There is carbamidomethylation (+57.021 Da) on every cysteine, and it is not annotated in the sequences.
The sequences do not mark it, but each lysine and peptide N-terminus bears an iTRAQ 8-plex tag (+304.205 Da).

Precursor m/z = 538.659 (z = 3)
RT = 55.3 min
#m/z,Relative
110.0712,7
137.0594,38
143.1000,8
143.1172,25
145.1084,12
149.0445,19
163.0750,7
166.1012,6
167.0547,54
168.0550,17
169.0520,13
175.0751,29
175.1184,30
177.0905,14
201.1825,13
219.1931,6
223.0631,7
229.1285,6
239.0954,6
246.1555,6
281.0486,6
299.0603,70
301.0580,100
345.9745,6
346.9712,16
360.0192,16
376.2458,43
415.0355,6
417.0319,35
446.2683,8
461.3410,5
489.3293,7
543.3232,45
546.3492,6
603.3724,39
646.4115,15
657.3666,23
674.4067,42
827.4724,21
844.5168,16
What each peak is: {"y1 +R": 175.1184, "y2 +A": 246.1555, "y4 +SL": 446.2683, "y5 +P": 543.3232, "y6 +N": 657.3666, "y8 +GI": 827.4724, "b1 +A": 376.2458, "b2 +L": 489.3293, "b3 +G": 546.3492, "b4 +G": 603.3724, "b5 +A": 674.4067, "b7 +LG": 844.5168, "y2-17": 229.1285, "a2": 461.3410, "a5": 646.4115}
Sequence: ALGGALGINPSLAR [secure, 99%]
Modifications: only the fixed ones; Chemical formula: C64[13C]7H124N21[15N]O20; Intensity explained: 37%; Cleavages seen: 12 of 13; Measured neutral mass: 1612.955 Da; Order not fixed by the main ion series: S11-L12

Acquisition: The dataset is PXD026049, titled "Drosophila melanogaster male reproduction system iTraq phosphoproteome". Sample source (organism): Drosophila melanogaster. Experimental condition: material: male reproductive system (testis, accessory gland, ejaculatory duct, ejaculatory bulb); extract: TiO2 phosphopeptide enrichment; mixed conditions: Wolbachia wMel-infected and uninfected males, 3 replicates each. Proteins were proteolysed with trypsin. The spectra come from Q Exactive HF, and fragmentation was by HCD.